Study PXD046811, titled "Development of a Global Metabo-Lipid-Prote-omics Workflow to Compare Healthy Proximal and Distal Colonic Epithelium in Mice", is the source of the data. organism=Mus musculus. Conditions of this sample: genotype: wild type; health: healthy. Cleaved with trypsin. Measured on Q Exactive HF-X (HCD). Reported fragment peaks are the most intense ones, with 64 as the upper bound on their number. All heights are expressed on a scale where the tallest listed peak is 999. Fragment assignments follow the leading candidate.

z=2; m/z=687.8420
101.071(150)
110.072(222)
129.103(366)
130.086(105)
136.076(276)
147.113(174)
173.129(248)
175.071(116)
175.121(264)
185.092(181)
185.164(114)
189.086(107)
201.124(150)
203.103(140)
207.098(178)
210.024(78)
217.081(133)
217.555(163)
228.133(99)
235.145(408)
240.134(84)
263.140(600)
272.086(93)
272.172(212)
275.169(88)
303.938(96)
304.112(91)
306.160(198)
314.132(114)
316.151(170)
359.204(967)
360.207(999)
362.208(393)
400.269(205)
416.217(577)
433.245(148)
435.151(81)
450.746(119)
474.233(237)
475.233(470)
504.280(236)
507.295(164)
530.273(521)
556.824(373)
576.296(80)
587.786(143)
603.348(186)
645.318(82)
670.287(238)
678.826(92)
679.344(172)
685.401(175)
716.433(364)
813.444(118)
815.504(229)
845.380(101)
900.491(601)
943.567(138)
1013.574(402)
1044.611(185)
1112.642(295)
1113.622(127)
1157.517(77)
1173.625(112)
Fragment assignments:
y1+: 175.121
y2+: 272.172
y7++: 416.217
y9++: 530.273
y10++: 587.786
b2+: 201.124
b3+: 316.151
a2+: 173.129
Best candidate: SIDLDSVC[Carbamidomethyl]GRPR [99%]
PTMs: carbamidomethylation on C8; Formula: C55H95N19O20S; Theoretical neutral mass: 1373.6721 Da; Precursor error: -2.0 ppm; Intensity explained: 15%; Backbone bonds with an ion: 5 of 11; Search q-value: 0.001; Neutral mass: 1373.669 Da; Residues whose order the peaks leave open: S1-I2, L4-D5, S6-R10